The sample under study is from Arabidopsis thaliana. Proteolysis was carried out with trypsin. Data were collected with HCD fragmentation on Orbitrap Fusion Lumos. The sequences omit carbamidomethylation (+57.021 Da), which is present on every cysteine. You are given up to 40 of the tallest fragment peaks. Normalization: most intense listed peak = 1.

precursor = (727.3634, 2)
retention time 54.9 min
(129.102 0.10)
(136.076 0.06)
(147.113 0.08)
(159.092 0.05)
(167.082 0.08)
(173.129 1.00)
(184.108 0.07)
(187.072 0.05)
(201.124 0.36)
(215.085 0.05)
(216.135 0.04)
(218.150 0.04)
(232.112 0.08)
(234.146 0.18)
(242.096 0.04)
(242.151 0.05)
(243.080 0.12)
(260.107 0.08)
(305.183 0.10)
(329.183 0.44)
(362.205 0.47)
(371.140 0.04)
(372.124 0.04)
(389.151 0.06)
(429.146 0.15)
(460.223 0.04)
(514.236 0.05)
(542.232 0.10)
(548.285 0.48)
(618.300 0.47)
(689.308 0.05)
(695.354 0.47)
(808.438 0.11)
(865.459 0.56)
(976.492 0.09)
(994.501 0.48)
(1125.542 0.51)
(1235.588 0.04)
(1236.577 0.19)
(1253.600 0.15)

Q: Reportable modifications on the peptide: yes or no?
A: Negative.

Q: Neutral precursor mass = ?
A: Using (m/z − 1.00728) × 2, the mass is 1452.712 Da.

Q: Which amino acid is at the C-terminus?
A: K (lysine).

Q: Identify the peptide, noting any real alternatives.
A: SIQMEGLFWGASK
Match confidence: 0.99

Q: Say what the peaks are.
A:
* 147.113 = y1
* 234.146 = y2
* 305.183 = y3
* 362.205 = y4
* 548.285 = y5
* 695.354 = y6
* 808.438 = y7
* 865.459 = y8
* 994.501 = y9
* 1125.542 = y10
* 1253.600 = y11
* 201.124 = b2
* 329.183 = b3
* 460.223 = b4
* 129.102 = y1-18
* 216.135 = y2-18
* 976.492 = y9-18
* 1235.588 = y11-18
* 1236.577 = y11-17
* 618.300 = y11-18^2
* 173.129 = a2
* 187.072 = internal-EG
* 232.112 = internal-QM-28
* 242.151 = internal-IQ
* 260.107 = internal-QM
* 371.140 = internal-QME-18
* 389.151 = internal-QME
* 159.092 = immonium W

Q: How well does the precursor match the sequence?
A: The expected m/z is 727.3608, making the error +3.5 ppm.

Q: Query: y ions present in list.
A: y1, y2, y3, y4, y5, y6, y7, y8, y9, y10 and y11.

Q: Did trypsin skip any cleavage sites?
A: None were missed.

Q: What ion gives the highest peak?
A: The signal at m/z 173.129 corresponds to a2, namely the first 2 residues (SI), charge 1+, minus CO.